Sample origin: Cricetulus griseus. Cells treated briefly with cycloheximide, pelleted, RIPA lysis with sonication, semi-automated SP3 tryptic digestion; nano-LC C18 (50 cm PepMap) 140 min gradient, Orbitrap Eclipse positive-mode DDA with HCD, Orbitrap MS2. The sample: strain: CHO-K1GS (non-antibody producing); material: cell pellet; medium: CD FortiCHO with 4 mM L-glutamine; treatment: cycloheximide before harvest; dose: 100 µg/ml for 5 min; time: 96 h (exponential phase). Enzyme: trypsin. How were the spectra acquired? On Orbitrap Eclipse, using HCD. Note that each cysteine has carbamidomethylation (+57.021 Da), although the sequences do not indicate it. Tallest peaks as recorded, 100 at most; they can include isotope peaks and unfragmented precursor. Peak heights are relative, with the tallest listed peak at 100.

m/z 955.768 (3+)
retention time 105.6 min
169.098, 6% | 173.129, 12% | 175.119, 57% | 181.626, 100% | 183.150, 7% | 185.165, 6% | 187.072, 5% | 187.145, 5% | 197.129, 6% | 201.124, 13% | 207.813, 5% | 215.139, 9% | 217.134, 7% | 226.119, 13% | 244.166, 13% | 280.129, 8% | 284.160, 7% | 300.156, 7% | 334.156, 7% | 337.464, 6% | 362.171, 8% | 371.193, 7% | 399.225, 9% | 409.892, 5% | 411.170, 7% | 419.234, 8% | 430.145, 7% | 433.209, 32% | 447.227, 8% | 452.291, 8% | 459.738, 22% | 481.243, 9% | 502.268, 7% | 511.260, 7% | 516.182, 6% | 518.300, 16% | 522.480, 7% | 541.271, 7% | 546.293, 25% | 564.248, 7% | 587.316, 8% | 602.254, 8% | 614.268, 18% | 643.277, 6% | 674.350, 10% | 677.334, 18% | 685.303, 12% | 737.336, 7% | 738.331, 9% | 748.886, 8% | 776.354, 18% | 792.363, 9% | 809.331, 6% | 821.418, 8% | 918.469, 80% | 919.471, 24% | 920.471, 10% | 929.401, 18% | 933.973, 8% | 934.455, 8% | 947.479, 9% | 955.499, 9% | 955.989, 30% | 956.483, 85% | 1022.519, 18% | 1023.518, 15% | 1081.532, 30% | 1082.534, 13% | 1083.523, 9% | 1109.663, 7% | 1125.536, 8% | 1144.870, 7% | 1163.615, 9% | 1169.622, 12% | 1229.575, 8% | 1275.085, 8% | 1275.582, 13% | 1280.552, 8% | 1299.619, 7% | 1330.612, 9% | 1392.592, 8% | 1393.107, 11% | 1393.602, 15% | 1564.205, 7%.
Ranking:
1. SLSTFMNAFTASDYTM(ox)YPFSTQNPK	55%
2. SLSTFM(ox)NAFTASDYTMYPFSTQNPK	35%
These differ only in where the modification sits.
Neutral mass: 2864.282 Da
Peak labels (first sequence):
- a2+, 173.129
- b2+, 201.124
- y2+, 244.166
- b4-H2O+, 371.193
- internal PFST, 433.209
- y8++, 459.738
- y9++, 541.271
- y5+, 587.316
- y6+, 674.350
- y12-NH3++, 738.331
- y7+, 821.418
- y8+, 918.469
- y8+ isotope, 919.471
- y8+ 2nd isotope, 920.471
- y9+, 1081.532
- y9+ isotope, 1082.534
- y22-H2O++, 1280.552